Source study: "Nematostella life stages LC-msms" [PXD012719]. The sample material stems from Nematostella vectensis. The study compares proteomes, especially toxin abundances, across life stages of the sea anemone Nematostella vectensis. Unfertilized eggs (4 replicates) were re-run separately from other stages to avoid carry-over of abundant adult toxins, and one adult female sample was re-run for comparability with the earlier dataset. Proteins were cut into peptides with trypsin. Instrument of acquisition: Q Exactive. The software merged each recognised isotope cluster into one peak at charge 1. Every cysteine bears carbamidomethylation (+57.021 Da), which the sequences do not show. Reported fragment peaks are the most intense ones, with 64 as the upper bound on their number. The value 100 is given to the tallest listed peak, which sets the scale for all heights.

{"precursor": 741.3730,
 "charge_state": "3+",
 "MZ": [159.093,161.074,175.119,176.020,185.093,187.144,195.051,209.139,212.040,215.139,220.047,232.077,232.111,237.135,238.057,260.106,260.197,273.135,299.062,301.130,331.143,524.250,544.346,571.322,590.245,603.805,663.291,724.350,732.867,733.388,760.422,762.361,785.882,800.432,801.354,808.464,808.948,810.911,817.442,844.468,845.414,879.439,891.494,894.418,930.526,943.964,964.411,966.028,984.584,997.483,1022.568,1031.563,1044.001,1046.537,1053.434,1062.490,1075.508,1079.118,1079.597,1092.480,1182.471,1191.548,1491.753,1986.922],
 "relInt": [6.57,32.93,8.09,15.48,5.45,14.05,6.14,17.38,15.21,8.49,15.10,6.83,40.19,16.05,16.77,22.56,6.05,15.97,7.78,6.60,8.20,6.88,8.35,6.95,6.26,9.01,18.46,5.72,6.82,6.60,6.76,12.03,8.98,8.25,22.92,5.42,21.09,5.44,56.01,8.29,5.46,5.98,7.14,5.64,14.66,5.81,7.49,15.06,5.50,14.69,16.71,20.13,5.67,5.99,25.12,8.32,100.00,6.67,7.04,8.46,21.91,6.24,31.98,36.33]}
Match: FHANTTEYQVTLGSEVGQLK, 90%
Chemical formula: C98H152N26O33
Precursor error: -2.0 ppm
Matched intensity: 15%
Cleavages seen: 9 of 19
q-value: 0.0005
From protein: Cadherin-like beta-sandwich-like domain-containing protein (NEMVEDRAFT_v1g226029, A8DWK7)
Protein's organism: Nematostella vectensis
Measured neutral mass: 2221.097 Da
Fragment assignments: 260.197 y2; 544.346 y5; 760.422 y7; 817.442 y8; 930.526 y9; 801.354 b7; 964.411 b8; 1092.480 b9; 1191.548 b10